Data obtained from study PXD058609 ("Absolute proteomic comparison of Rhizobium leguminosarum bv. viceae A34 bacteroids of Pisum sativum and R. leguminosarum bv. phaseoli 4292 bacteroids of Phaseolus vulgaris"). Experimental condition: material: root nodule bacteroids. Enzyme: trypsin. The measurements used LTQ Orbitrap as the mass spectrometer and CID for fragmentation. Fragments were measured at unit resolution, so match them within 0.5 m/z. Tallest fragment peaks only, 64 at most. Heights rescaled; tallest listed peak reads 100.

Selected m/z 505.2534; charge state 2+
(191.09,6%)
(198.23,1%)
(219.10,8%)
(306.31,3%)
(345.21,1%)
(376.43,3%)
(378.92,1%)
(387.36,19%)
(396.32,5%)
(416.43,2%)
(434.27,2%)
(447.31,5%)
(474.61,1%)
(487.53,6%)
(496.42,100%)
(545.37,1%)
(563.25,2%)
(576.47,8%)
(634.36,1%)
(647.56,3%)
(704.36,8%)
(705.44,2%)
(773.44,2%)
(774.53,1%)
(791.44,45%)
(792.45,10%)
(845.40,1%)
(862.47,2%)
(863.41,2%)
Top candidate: FASGAEATQK (prob. 99%)
Formula: C43H68N12O16; Precursor error: +4.6 ppm; Bonds covered: 6 of 9; Precursor neutral mass: 1008.492 Da; Residues whose order the peaks leave open: G4-A5, T8-K10
Assigned peaks: 191.09 a2, 219.10 b2, 306.31 b3, 345.21 b4-H2O, 376.43 y3, 387.36 y8-H2O²⁺, 396.32 y8²⁺, 434.27 b5, 447.31 y4, 496.42 prec-H2O²⁺, 563.25 b6, 576.47 y5, 634.36 b7, 704.36 y7, 705.44 y7+i, 773.44 y8-H2O, 774.53 y8-H2O+i, 791.44 y8, 792.45 y8+i, 862.47 y9